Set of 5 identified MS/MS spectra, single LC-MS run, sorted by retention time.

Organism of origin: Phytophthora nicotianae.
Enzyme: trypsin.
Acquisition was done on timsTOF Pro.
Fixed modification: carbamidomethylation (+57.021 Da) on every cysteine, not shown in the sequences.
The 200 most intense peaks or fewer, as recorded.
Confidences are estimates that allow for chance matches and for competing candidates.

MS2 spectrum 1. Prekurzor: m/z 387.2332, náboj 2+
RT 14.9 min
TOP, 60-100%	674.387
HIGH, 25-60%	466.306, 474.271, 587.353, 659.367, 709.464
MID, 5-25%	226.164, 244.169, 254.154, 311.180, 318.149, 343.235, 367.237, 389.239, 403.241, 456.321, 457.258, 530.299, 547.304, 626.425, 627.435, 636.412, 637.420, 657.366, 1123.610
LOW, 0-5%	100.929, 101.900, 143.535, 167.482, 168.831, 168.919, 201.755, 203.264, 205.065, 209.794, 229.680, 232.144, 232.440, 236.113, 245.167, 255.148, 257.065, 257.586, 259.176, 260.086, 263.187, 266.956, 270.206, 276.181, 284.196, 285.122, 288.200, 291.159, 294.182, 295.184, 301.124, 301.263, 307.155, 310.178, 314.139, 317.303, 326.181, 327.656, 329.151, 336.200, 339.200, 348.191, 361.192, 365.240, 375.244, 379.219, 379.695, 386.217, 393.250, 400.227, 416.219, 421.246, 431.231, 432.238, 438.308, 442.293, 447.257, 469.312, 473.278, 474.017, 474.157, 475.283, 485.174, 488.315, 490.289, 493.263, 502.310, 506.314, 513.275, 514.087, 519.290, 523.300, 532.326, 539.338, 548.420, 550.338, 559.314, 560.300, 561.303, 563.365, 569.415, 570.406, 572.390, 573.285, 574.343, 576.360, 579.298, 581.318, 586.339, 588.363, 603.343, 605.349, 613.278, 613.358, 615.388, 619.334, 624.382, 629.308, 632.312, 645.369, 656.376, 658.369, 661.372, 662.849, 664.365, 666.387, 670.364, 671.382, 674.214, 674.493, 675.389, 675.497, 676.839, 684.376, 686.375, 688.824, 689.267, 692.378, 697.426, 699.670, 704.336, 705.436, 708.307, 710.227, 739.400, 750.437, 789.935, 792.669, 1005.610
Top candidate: M(+15.99)GLIVPK
ID confidence: 0.90
Modifications: oxidation on M1
Calculated monoisotopic mass: 772.4517 Da
Error: +0.2 ppm
Matched intensity: 18%
Bonds covered: 5 of 6
Order taken from the database: P6-K7
Assigned peaks:
- 466.306: b5-CH4SO+
- 626.425: y6+
- 318.149: b3+
- 367.237: b4-CH4SO+
- 343.235: y3+
- 456.321: y4+
- 530.299: b5+
- 403.241: a4+
- 244.169: y2+
- 438.308: y4-H2O+
- 431.231: b4+
- 205.065: b2+
- 502.310: a5+

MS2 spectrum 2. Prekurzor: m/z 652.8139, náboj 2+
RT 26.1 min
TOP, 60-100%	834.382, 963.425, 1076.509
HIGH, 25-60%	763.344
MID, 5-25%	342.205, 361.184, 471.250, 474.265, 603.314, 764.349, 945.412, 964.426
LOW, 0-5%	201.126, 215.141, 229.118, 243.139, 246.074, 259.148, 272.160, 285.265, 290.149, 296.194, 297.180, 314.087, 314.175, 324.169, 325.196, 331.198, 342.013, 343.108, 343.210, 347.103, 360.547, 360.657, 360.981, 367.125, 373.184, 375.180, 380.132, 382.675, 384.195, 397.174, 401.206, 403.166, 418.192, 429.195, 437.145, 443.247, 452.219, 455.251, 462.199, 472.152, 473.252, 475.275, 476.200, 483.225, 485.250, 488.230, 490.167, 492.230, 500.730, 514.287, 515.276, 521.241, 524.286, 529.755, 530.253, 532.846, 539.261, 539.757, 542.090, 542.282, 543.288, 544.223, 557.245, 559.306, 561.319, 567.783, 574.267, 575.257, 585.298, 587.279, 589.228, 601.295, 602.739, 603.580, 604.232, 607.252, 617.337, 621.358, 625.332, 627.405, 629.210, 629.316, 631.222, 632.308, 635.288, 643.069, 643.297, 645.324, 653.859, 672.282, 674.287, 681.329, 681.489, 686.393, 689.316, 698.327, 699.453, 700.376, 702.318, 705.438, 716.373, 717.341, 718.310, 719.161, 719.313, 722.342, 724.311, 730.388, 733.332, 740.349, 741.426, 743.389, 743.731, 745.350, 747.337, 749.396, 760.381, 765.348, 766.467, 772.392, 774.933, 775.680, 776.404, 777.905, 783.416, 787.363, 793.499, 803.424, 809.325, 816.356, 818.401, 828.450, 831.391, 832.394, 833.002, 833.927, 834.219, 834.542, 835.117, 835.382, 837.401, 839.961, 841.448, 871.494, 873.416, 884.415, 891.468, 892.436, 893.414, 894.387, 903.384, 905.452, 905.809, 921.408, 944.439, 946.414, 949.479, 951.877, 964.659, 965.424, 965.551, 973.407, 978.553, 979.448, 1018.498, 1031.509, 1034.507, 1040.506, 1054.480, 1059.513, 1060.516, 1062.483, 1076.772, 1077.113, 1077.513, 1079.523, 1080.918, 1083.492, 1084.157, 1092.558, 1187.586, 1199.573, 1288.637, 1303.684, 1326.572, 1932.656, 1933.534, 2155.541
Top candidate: DIIEACEIADR
ID confidence: 0.99
Modifications: only the fixed ones
Calculated monoisotopic mass: 1303.6078 Da
Error: +4.2 ppm
Matched intensity: 75%
Bonds covered: 8 of 10
Order taken from the database: D1-I2, D10-R11
Assigned peaks:
- 963.425: y8+
- 834.382: y7+
- 1076.509: y9+
- 763.344: y6+
- 603.314: y5+
- 964.426: y8+ M+1
- 945.412: y8-H2O+
- 471.250: b4+
- 764.349: y6+ M+1
- 361.184: y3+
- 474.265: y4+
- 342.205: b3+
- 529.755: y9-H2O++
- 835.382: y7+ M+1
- 542.282: b5+
- 1077.513: y9+ M+1
- 201.126: a2+
- 229.118: b2+
- 314.175: internal IEA
- 585.298: y5-H2O+
- 702.318: b6+
- 514.287: a5+
- 765.348: y6+ M+2
- 543.288: b5+ M+1
- 290.149: y2+
- 965.424: y8+ M+2
- 403.166: internal CEI
- 946.414: y8-H2O+ M+1
- 944.439: b8+
- 530.253: y9-H2O++ M+1
- 343.210: b3+ M+1

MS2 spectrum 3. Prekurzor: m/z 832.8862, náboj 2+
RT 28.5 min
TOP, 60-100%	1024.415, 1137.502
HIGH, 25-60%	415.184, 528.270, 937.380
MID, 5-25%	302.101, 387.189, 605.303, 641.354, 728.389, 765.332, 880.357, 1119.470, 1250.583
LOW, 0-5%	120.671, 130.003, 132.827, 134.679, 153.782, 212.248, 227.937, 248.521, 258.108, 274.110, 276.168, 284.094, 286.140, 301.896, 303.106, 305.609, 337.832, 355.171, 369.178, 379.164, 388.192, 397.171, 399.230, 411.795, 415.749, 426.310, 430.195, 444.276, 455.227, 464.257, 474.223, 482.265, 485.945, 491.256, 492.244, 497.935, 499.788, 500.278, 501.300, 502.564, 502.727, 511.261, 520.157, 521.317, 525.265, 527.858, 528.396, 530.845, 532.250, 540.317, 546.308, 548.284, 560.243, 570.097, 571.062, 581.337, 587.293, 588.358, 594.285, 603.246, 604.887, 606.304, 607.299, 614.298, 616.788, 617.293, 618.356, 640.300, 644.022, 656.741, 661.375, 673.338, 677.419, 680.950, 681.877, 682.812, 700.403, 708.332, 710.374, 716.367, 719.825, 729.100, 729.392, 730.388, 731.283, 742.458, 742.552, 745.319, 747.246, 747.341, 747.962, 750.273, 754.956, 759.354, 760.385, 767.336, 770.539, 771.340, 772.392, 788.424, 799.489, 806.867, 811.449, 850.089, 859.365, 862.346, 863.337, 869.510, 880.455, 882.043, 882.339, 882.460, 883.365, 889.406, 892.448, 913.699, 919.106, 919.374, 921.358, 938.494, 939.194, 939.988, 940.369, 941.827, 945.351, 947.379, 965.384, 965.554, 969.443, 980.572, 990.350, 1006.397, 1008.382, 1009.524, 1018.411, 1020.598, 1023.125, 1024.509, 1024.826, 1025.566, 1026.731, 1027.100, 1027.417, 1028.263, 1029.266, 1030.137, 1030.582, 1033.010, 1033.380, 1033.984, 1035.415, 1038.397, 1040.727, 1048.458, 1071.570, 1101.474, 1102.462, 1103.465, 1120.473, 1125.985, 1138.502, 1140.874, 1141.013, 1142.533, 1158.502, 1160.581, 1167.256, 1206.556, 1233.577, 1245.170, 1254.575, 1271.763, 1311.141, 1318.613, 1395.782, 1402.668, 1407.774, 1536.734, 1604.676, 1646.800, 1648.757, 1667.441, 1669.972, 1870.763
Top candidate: (+42.01)-SGDLIISGDCGGTNTR
ID confidence: 0.99
Modifications: acetylation on the N-terminus
Calculated monoisotopic mass: 1663.7472 Da
Error: +6.4 ppm
Matched intensity: 81%
Bonds covered: 11 of 15
Order taken from the database: S1-D3, T13-N14, T15-R16
Assigned peaks:
- 1024.415: y10+
- 1137.502: y11+
- 528.270: b5+
- 415.184: b4+
- 937.380: y9+
- 641.354: b6+
- 1250.583: y12+
- 765.332: y7+
- 302.101: b3+
- 387.189: a4+
- 605.303: y6+
- 728.389: b7+
- 880.357: y8+
- 1006.397: y10-H2O+
- 759.354: y15-H2O++
- 617.293: y12-NH3++
- 548.284: y5+
- 491.256: y4+
- 863.337: y8-NH3+
- 286.140: internal GDL
- 303.106: b3+ M+1
- 919.374: y9-H2O+
- 587.293: y6-H2O+
- 729.392: b7+ M+1
- 284.094: b3-H2O+
- 560.243: y11-H2O++
- 397.171: b4-H2O+
- 388.192: a4+ M+1
- 673.338: y13-H2O++
- 616.788: y12-H2O++
- 276.168: y2+
- 862.346: y8-H2O+
- 710.374: b7-H2O+
- 274.110: a3+
- 1138.502: y11+ M+1
- 1233.577: y12-NH3+
- 606.304: y6+ M+1

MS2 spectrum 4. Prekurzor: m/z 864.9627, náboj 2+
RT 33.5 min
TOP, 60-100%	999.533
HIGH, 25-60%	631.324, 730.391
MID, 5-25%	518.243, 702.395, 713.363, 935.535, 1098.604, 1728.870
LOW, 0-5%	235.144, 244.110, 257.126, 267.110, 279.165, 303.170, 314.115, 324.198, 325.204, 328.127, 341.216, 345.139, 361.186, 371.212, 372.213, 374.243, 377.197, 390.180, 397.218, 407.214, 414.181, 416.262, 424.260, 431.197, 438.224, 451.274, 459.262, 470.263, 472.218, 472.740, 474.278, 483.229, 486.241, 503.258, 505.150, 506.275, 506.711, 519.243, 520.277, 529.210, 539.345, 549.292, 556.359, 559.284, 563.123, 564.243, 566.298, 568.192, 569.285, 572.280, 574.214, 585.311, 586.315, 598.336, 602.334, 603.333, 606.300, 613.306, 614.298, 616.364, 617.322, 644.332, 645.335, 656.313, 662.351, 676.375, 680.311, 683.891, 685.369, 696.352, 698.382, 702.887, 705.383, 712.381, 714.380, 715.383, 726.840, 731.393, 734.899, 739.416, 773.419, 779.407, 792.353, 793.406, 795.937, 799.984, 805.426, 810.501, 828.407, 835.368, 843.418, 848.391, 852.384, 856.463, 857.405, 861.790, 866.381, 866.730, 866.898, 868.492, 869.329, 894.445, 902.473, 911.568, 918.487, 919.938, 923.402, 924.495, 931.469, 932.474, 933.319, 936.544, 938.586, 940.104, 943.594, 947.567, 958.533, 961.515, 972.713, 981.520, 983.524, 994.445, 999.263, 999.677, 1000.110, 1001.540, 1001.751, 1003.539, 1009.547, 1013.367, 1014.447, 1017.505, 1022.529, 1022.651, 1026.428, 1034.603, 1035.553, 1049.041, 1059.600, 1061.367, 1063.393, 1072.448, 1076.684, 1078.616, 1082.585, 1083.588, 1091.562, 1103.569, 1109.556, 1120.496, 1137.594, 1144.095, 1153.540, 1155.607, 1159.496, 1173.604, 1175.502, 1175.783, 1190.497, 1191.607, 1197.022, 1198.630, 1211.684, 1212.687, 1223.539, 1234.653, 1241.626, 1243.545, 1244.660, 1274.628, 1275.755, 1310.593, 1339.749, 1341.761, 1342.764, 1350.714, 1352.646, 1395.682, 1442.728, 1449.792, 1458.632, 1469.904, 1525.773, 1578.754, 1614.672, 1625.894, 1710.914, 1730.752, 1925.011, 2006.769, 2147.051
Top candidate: NFQQLVPPM(+15.99)LEAGIR
ID confidence: 0.90
Modifications: oxidation on M9
Calculated monoisotopic mass: 1727.9029 Da
Error: +4.6 ppm
Matched intensity: 62%
Bonds covered: 7 of 14
Order taken from the database: N1-Q3, M9-E11, A12-R15
Assigned peaks:
- 999.533: y9+
- 730.391: b6+
- 631.324: b5+
- 1098.604: y10+
- 713.363: b6-NH3+
- 518.243: b4+
- 935.535: y9-CH4SO+
- 702.395: a6+
- 614.298: b5-NH3+
- 1449.792: y13-H2O+
- 390.180: b3+
- 731.393: b6+ M+1
- 1212.687: y11+ M+1
- 1339.749: y12+
- 902.473: y8+
- 1211.684: y11+
- 805.426: y7+
- 1275.755: y12-CH4SO+
- 257.126: internal QQ
- 613.306: b5-H2O+
- 712.381: b6-H2O+
- 416.262: y4+
- 981.520: y9-H2O+
- 519.243: b4+ M+1
- 1034.603: y10-CH4SO+
- 936.544: y9-CH4SO+ M+1
- 924.495: b8+
- 244.110: b2-H2O+

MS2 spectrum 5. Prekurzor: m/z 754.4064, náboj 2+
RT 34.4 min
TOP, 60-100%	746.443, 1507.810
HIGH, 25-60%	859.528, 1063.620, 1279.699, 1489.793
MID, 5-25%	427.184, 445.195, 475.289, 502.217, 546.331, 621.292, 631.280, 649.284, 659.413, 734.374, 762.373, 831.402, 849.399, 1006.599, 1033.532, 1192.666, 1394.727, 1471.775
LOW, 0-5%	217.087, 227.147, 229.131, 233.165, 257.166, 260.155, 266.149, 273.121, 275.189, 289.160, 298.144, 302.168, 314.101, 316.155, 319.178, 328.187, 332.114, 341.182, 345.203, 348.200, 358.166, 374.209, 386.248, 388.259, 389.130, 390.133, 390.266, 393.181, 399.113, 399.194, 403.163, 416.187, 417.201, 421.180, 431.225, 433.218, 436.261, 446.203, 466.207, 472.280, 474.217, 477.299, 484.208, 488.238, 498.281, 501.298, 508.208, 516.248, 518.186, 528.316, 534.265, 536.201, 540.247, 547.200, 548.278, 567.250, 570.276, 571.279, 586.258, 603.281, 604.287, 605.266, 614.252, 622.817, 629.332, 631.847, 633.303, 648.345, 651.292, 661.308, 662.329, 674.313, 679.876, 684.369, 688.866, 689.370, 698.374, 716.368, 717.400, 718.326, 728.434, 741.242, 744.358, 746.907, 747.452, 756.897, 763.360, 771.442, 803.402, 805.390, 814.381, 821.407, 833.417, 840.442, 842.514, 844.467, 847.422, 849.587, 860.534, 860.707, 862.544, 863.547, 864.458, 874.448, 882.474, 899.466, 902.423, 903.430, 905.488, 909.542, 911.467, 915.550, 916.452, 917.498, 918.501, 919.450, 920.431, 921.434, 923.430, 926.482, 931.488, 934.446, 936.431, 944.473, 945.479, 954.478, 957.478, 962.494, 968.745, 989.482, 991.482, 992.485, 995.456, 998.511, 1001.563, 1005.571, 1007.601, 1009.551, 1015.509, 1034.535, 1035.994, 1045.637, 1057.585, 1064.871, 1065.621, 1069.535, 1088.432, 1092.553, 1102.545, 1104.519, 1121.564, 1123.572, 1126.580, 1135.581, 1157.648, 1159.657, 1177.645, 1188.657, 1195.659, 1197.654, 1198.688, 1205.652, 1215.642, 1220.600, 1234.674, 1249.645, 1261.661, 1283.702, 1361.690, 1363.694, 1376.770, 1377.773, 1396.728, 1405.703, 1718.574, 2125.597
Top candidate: IDSEGFLSLASIQK
ID confidence: 0.99
Modifications: none
Calculated monoisotopic mass: 1506.7930 Da
Error: +3.5 ppm
Matched intensity: 76%
Bonds covered: 12 of 13
Order taken from the database: I12-Q13
Assigned peaks:
- 1507.810: p+
- 746.443: y7+
- 859.528: y8+
- 1063.620: y10+
- 1279.699: y12+
- 1006.599: y9+
- 659.413: y6+
- 546.331: y5+
- 649.284: b6+
- 475.289: y4+
- 1394.727: y13+
- 1192.666: y11+
- 631.280: b6-H2O+
- 762.373: b7+
- 621.292: a6+
- 427.184: b4-H2O+
- 1033.532: b10+
- 502.217: b5+
- 849.399: b8+
- 445.195: b4+
- 831.402: b8-H2O+
- 734.374: a7+
- 962.494: b9+
- 631.847: y12-NH3++
- 744.358: b7-H2O+
- 316.155: b3+
- 484.208: b5-H2O+
- 388.259: y3+
- 860.534: y8+ M+1
- 1015.509: b10-H2O+
- 1007.601: y9+ M+1
- 314.101: internal DSE-H2O
- 728.434: y7-H2O+
- 417.201: a4+
- 747.452: y7+ M+1
- 1102.545: b11-H2O+
- 1215.642: b12-H2O+
- 332.114: internal DSE
- 1034.535: b10+ M+1
- 389.130: internal DSEG
- 842.514: y8-NH3+
- 821.407: a8+
- 944.473: b9-H2O+
- 528.316: y5-H2O+
- 390.133: internal DSEG M+1
- 688.866: y13-H2O++
- 1361.690: b13+
- 298.144: b3-H2O+